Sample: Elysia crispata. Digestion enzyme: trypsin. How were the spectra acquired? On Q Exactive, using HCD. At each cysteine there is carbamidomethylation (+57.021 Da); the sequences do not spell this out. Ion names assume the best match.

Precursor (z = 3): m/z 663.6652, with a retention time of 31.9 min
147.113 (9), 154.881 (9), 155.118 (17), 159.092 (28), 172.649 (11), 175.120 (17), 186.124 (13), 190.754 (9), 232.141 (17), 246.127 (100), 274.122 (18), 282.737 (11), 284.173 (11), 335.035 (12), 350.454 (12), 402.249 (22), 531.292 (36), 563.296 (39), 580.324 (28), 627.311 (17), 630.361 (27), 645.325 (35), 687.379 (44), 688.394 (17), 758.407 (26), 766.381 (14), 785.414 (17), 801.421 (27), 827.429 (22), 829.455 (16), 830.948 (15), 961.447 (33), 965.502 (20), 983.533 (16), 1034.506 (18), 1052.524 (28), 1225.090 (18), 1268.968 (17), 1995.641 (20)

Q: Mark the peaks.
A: 175.120 -> y1 +R | 232.141 -> y2 +G | 402.249 -> y4 +AV | 531.292 -> y5 +E | 630.361 -> y6 +V | 687.379 -> y7 +G | 801.421 -> y8 +N | 961.447 -> y9 +C | 645.325 -> b7 | 758.407 -> b8 +L | 829.455 -> b9 +A | 627.311 -> b7-H2O

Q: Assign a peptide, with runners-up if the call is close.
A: {"KAAGDTTLAQACNGVEAVGR": "very high"}